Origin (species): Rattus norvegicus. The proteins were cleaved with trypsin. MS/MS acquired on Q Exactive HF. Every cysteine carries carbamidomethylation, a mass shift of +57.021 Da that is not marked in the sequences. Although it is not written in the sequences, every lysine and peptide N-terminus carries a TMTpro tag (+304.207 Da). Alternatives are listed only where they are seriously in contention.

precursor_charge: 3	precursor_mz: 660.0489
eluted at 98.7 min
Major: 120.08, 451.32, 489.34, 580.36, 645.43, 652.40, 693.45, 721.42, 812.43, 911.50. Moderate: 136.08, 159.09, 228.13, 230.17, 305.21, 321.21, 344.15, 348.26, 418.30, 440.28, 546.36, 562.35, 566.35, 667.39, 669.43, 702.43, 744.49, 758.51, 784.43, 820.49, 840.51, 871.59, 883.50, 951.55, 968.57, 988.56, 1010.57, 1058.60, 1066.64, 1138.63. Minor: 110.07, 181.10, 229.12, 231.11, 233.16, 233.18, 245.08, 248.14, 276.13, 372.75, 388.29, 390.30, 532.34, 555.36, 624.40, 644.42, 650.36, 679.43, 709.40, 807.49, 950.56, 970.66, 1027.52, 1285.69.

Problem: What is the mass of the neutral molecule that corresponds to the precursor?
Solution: With 1.00728 as the proton mass, (m/z − 1.00728) × 3 = 1977.125 Da.

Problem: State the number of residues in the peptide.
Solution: Residues: 11.

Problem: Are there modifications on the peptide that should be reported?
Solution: Modifications to report: none.

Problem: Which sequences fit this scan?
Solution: LAYCVVQFLEK
Estimated probability: 0.99
Alternatives: none

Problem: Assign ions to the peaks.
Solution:
  812.43 b4
  911.50 b5
  451.32 y1
  580.36 y2
  652.40 b3
  120.08 imm. F
  693.45 y3
  489.34 b2
  1010.57 b6
  840.51 y4
  136.08 imm. Y
  418.30 b1
  562.35 y2-H2O
  305.21 cleaved tag
  228.13 internal VQ
  968.57 y5
  784.43 a4
  951.55 y5-NH3
  883.50 a5
  1138.63 b7
  950.56 y5-H2O
  1285.69 b8
  248.14 internal QF-CO
  276.13 internal QF
  624.40 a3
  390.30 a1

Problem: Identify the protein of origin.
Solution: Serine/threonine-protein phosphatase 2A 56 kDa regulatory subunit beta isoform (Ppp2r5b, Q80W83), residues 298 to 308; it is shared, with other genes numbering 3.

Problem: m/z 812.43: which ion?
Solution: m/z 812.43 is labelled b4, which refers to the first 4 residues (LAYC), charge 1+.

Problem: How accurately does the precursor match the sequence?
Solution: Error -0.3 ppm vs. calculated m/z 660.0491.